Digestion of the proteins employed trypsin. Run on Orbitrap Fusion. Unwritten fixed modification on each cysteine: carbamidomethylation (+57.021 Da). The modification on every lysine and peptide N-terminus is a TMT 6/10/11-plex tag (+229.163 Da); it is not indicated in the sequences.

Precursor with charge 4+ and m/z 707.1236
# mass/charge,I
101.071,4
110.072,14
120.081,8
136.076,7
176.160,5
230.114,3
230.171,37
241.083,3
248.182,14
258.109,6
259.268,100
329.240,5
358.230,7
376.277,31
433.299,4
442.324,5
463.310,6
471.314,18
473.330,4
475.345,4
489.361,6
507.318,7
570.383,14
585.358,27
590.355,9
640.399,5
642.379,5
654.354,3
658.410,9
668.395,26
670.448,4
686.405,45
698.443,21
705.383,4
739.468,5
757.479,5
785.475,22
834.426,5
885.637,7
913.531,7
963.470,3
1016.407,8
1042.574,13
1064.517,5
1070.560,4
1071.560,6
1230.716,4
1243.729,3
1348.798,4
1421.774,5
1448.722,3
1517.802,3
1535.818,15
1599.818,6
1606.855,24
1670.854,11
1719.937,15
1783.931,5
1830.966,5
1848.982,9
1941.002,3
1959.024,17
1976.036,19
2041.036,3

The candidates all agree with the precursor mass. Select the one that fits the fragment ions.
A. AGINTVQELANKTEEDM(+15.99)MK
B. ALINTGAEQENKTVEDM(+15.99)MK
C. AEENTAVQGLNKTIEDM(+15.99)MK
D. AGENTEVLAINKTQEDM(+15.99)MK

A, which is AGINTVQELANKTEEDM(+15.99)MK. Matched b and y ions by option: 15 for A, 3 for B, 3 for C and 4 for D.

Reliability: good
Fragment annotation: {"101.071": "Q immonium", "230.171": "cleaved tag", "358.230": "b2", "376.277": "y1", "471.314": "b3", "507.318": "y2", "585.358": "b4", "590.355": "y3-CH4SO", "654.354": "y3", "658.410": "a5", "668.395": "b5-H2O", "686.405": "b5", "705.383": "y4-CH4SO", "757.479": "a6", "785.475": "b6", "834.426": "y5-CH4SO", "913.531": "b7", "963.470": "y6-CH4SO", "1042.574": "b8", "1064.517": "y7-CH4SO", "1070.560": "y14++", "1421.774": "y8-CH4SO", "1535.818": "y9-CH4SO", "1599.818": "y9", "1606.855": "y10-CH4SO", "1670.854": "y10", "1719.937": "y11-CH4SO", "1783.931": "y11", "1848.982": "y12-CH4SO", "2041.036": "y13"}